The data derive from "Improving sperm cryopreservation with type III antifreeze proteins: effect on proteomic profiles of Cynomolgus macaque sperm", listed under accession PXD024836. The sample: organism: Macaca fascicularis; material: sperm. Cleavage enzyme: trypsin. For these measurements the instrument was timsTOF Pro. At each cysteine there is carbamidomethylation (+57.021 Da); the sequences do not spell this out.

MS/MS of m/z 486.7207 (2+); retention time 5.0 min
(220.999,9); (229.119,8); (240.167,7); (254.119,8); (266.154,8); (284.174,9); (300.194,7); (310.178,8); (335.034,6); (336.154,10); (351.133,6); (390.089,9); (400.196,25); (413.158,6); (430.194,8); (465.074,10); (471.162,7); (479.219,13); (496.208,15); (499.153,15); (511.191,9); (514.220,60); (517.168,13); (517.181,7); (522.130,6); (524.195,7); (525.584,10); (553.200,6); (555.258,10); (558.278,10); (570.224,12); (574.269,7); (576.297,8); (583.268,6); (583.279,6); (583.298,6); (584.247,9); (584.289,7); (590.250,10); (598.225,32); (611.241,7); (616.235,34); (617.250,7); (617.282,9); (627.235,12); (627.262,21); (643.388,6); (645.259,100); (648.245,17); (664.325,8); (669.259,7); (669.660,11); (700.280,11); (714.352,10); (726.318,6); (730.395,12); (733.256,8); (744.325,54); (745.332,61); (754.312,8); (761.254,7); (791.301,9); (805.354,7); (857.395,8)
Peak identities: y2 284.174; y4 514.220; y5 645.259; y6 744.325; b2 229.119; y4-H2O 496.208; y5-H2O 627.262; y6-H2O 726.318; b3-H2O 310.178; a3 300.194; int MDDH 499.153
Peptide: EVVMDDHK, probability 0.98
Mods: none
Calculated monoisotopic mass: 971.4382 Da
Precursor error: -11.7 ppm
Share of listed intensity explained: 35%
Observed mass: 971.427 Da